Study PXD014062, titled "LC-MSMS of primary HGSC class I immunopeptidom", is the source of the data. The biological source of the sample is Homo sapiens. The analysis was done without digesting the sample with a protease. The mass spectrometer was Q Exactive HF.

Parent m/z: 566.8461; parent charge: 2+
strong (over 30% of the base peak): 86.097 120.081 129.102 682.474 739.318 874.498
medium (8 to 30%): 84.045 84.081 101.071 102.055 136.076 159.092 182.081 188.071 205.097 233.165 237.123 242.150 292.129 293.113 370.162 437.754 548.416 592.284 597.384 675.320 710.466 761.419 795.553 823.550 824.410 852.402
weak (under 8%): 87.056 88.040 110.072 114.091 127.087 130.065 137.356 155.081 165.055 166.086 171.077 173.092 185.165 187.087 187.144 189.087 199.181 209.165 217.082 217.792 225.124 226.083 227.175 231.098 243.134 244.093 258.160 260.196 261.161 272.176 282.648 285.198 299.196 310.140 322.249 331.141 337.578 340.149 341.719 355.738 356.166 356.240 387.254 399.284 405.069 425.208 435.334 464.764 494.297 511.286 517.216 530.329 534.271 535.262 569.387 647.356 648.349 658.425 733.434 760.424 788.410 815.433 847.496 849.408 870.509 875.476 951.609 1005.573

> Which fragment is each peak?
182.081  y1+
310.140  y2+
356.240  b3+
597.384  b5+
299.196  b5++
710.466  b6+
355.738  b6++
823.550  b7+
951.609  b8+
292.129  y2-H2O+
293.113  y2-NH3+
760.424  y6-NH3+
569.387  a5+
682.474  a6+
795.553  a7+
84.045  immonium Q-NH3
84.081  immonium K-NH3
86.097  immonium L/I
101.071  immonium Q
136.076  immonium Y

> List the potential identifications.
KRAQLILQY
Assignment confidence: 0.99
Likely also present: TYNRIINQI [z=2] - b4+ 535.262, b5+ 648.349, y7+ 870.509, b7+ 875.476